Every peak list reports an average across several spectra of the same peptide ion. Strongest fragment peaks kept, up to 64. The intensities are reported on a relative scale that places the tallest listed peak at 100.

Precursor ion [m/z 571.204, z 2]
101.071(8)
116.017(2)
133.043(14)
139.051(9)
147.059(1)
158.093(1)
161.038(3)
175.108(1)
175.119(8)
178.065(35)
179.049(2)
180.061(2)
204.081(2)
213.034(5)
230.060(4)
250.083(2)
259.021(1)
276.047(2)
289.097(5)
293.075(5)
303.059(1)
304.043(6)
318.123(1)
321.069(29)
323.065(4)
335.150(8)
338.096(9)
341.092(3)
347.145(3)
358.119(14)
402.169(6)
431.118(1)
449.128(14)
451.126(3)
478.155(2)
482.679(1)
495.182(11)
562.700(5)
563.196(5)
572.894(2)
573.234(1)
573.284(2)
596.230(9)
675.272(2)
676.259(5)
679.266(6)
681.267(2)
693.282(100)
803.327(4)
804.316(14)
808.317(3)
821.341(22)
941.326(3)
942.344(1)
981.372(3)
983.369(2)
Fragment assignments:
ion	m/z
y1	175.119
y2	335.150
y3	495.182
y4	596.230
y5	693.282
y5++	347.145
y6	821.341
y7	981.372
b2	321.069
b3	449.128
y1-NH3	158.093
y2-NH3	318.123
y3-NH3	478.155
y5-H2O	675.272
y5-NH3	676.259
y6-H2O	803.327
y6-NH3	804.316
y6-H2O++	402.169
y7-NH3++	482.679
b2-H2O	303.059
b3-H2O	431.118
a1	133.043
a2	293.075
internal C[Carbamidomethyl]Q	289.097
imm(Q)	101.071
Best candidate: C[Carbamidomethyl]C[Carbamidomethyl]QPTC[Carbamidomethyl]C[Carbamidomethyl]R
Posterior probability: 0.99
Competing matches: none found
Modified residues: carbamidomethylation on C1, carbamidomethylation on C2, carbamidomethylation on C6 and carbamidomethylation on C7; Theoretical neutral mass: 1140.3933 Da; Matched intensity: 66%; Bond coverage: 7 of 7; Residues the ladder does not order: none

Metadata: The material is from Homo sapiens. Fragmentation mode: HCD.